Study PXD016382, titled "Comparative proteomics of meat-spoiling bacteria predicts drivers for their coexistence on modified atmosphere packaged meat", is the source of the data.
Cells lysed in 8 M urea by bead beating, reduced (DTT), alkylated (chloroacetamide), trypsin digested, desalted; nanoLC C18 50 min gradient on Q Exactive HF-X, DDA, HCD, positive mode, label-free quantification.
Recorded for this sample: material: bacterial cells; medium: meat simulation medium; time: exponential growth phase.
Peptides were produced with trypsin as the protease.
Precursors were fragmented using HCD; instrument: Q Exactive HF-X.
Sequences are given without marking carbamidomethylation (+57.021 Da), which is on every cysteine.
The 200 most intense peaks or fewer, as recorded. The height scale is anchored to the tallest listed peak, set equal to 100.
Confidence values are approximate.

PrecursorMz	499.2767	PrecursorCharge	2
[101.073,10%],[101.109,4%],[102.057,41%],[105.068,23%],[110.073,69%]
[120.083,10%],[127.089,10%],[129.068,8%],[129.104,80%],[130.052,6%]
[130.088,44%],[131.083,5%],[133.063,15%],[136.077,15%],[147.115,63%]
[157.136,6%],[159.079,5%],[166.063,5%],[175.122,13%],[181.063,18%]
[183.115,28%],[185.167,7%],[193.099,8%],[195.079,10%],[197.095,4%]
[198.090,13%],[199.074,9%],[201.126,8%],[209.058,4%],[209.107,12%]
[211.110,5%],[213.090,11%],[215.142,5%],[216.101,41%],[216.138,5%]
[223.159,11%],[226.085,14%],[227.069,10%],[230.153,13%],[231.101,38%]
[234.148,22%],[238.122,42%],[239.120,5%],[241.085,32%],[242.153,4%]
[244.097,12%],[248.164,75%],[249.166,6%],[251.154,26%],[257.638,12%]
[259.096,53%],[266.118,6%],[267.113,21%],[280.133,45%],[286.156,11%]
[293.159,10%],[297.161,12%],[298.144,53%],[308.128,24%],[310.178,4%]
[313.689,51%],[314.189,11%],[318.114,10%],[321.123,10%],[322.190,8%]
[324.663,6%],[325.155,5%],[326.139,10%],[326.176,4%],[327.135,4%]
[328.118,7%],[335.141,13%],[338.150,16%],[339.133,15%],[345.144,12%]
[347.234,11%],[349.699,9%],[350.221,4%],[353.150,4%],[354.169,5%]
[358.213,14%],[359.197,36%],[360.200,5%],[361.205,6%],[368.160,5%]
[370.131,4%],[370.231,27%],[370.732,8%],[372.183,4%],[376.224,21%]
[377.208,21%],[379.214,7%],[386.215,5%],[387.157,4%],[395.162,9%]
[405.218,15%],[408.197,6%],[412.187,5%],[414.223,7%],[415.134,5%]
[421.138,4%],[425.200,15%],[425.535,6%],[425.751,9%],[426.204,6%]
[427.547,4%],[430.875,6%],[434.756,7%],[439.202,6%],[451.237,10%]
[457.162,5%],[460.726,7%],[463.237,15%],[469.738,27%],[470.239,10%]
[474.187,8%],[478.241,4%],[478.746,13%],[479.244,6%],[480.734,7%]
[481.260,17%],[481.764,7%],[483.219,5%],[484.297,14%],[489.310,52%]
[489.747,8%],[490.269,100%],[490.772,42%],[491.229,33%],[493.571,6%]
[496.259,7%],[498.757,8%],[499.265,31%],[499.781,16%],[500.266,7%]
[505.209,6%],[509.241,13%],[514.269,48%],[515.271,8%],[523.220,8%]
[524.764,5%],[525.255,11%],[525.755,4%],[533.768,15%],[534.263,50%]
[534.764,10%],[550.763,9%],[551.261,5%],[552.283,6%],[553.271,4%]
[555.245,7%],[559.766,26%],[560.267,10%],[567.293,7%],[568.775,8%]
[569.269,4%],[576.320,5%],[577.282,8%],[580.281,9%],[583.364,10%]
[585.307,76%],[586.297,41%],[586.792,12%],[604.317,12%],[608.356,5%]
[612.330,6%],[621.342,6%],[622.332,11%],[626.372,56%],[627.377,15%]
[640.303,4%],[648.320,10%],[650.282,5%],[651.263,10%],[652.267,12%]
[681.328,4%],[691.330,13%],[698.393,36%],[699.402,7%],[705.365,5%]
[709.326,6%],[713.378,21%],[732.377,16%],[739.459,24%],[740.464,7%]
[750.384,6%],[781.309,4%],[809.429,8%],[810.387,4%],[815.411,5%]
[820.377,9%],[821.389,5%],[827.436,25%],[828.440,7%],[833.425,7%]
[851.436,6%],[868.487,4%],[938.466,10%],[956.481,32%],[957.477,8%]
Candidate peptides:
1) EEIHLQTK (99%)
Elemental formula: C43H72N12O15
Precursor error: +14.9 ppm
Intensity explained: 38%
Precursor neutral mass: 996.539 Da
Stretches of unproven order: none
Peak labels: y1 +K (147.12) | y2 +T (248.16) | y3 +Q (376.22) | y4 +L (489.31) | y5 +H (626.37) | y5++ (313.69) | y6 +I (739.46) | y6++ (370.23) | y7++ +E (434.76) | b2 +EE (259.10) | b3 +I (372.18) | b4 +H (509.24) | b5 +L (622.33) | b6 +Q (750.38) | b7 +T (851.44) | y1-H2O (129.10) | y1-NH3 (130.09) | y2-H2O (230.15) | y3-H2O (358.21) | y3-NH3 (359.20) | y5-H2O (608.36) | y7-H2O++ (425.75) | b2-H2O (241.09) | b3-H2O (354.17) | b4-H2O (491.23) | b5-H2O (604.32) | b6-H2O (732.38) | b7-H2O (833.43) | a1 (102.06) | a2 (231.10) | parent-H2O++ (490.27) | int(HLQ) (379.21) | imm Q (101.07) | imm K (101.11) | imm H (110.07) | y2 iso1 (249.17) | y5++ iso1 (314.19) | y3-NH3 iso1 (360.20) | y6++ iso1 (370.73) | parent-H2O++ iso1 (490.77) | y5 iso1 (627.38) | y6 iso1 (740.46)